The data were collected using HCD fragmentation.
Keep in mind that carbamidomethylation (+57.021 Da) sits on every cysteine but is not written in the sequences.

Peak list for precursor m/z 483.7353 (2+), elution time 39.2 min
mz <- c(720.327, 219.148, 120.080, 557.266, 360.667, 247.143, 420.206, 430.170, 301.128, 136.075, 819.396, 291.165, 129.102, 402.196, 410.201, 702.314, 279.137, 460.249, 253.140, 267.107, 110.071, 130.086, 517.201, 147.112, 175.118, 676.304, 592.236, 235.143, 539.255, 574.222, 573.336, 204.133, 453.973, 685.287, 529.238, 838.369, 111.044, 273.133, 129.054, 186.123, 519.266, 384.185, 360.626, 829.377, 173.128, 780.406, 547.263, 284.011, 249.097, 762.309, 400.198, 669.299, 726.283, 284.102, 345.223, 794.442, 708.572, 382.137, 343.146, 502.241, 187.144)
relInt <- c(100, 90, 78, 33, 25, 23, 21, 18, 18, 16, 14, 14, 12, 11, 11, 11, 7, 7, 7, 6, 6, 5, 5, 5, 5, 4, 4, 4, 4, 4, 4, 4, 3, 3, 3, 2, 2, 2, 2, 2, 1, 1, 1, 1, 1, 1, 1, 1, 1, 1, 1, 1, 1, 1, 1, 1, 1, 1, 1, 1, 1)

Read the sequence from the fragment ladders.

Precursor neutral mass is 965.456 Da (m/z 483.7353, charge state 2+).

y series | from C-terminus | start H2O + H+ (19.018):
y1 147.112: +128.094 = K
y2 204.133: +57.021 = G
y3 291.165: +87.032 = S
y4 420.206: +129.041 = E
y5 557.266: +137.060 = H
y6 720.327: +163.061 = Y
y7 819.396: +99.069 = V
Subtract the last y ion from the whole peptide (MH+): 147.07 = F

Stepping through the b ions from the N-terminus, beginning from a proton (1.007):
b2 247.143: +246.136 = a mass that would fit F + V
b3 410.201: +163.058 = Y
b4 547.263: +137.062 = H
b5 676.304: +129.041 = E
Spacing between the final b ion and MH+ minus water: 272.15 = residues not identified by this step

matched_peptide = FVYHESGK; calculated_mass = 965.461 Da.

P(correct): 99%
Ions assigned:
m/z 110.07: imm. H
m/z 120.08: imm. F
m/z 129.10: y1-H2O
m/z 130.09: y1-NH3
m/z 136.08: imm. Y
m/z 147.11: y1
m/z 186.12: y2-H2O
m/z 204.13: y2
m/z 219.15: a2
m/z 247.14: b2
m/z 249.10: int HE-H2O
m/z 267.11: int HE
m/z 273.13: int YH-CO
m/z 279.14: y5^2
m/z 291.17: y3
m/z 301.13: int YH
m/z 360.67: y6^2
m/z 400.20: int VYH
m/z 402.20: y4-H2O
m/z 410.20: b3
m/z 420.21: y4
m/z 430.17: int YHE
m/z 517.20: int YHES
m/z 519.27: a4
m/z 529.24: int VYHE
m/z 539.26: y5-H2O
m/z 547.26: b4
m/z 557.27: y5
m/z 676.30: b5
m/z 702.31: y6-H2O
m/z 720.33: y6
m/z 819.40: y7